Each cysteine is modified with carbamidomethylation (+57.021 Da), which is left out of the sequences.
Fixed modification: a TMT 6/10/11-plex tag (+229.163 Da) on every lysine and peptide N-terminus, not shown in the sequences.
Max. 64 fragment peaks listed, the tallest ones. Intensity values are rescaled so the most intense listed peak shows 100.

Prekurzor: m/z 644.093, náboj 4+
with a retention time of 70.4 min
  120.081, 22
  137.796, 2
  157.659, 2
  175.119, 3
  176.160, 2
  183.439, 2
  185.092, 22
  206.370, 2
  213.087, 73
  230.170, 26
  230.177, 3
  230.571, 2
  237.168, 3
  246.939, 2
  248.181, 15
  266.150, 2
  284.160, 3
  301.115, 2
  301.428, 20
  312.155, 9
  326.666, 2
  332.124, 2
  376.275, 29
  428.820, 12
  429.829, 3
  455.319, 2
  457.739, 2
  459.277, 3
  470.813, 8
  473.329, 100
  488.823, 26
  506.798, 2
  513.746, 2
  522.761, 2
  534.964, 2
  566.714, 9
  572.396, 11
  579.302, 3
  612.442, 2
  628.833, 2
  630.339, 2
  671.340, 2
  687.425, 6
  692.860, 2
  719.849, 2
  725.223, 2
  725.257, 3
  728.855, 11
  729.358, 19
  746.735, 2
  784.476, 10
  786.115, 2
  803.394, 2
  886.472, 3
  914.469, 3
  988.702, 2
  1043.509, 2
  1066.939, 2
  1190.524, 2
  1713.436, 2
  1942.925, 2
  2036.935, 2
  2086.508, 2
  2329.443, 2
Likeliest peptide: DREFHELQGDFSVPDVPK (99%)
Modified residues: only the fixed ones
Elemental formula: C110[13C]8H179N27[15N]2O35
Theoretical neutral mass: 2572.3327 Da
Explained intensity: 52%
Backbone bonds with an ion: 10 of 17
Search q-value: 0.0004
Peak labels: y1 (376.275), y2 (473.329), y2 2+ (237.168), y3 (572.396), y4 (687.425), y5 (784.476), b3 (630.339), b5 (914.469), b5 2+ (457.739), b6 (1043.509), b9 2+ (671.340), b10 2+ (728.855), y2-H2O (455.319), b6-NH3 2+ (513.746), b10-H2O 2+ (719.849), a5 (886.472), SVP-H2O internal (266.150), SVP internal (284.160), QGD internal (301.115), VPD internal (312.155), imm(F) (120.081), intact tag (230.170), b10 2+ M+1 (729.358)

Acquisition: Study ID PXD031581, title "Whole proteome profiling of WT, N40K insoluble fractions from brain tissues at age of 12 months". Sample: Mus musculus. Sample details: run type: fraction series; material: hippocampus; time: 12 months of age; extract: RIPA-insoluble fraction (8 M urea, 2% SDS); tmt mix: wild type and N40K transgenic; fraction: 34. Digestion protease: trypsin. The peptide ions were fragmented by HCD; the mass spectrometer was Q Exactive HF.